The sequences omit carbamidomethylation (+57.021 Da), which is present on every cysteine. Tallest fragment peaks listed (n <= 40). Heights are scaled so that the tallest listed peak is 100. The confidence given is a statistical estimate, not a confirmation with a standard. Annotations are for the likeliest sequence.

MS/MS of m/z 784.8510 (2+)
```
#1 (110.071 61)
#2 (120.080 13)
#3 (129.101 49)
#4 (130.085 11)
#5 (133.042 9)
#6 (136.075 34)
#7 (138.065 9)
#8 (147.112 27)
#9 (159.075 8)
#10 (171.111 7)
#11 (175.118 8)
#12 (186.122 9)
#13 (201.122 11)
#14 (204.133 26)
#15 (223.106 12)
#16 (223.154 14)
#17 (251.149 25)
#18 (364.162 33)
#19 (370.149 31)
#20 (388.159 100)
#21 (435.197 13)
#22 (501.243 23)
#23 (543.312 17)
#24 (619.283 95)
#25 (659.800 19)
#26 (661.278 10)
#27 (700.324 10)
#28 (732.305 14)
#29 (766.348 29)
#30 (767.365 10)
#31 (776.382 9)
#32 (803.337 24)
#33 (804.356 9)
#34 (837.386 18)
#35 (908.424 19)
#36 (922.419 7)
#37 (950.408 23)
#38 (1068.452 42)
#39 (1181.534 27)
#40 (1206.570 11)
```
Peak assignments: b3 at 388.159; y6 at 619.283; imm. H at 110.071; y1-H2O at 129.101; y10 at 1068.452; imm. Y at 136.075; y3 at 364.162; b3-H2O at 370.149; y7 at 766.348; y11 at 1181.534; y1 at 147.112; y2 at 204.133; internal HL at 251.149; b7 at 803.337; b4 at 501.243; b8 at 950.408; y12++ at 659.800; y9 at 908.424; y8 at 837.386; internal HL-CO at 223.154; b6 at 732.305; y4 at 435.197; imm. F at 120.080; a2 at 223.106; y1-NH3 at 130.085; b5 at 661.278; y2-H2O at 186.122; imm. C(cam) at 133.042; internal SA at 159.075; a8 at 922.419
Assignment: SYHLCAAFPSACGK
How sure: medium
Lower-ranked matches: SYHICAAFPSACGK (very low)
I/L variants: identical fragment masses.

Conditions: The sample: organism: Homo sapiens; material: dental calculus (archaeological). Protein cleavage by trypsin. Note that the data were acquired on Q Exactive Plus with HCD fragmentation.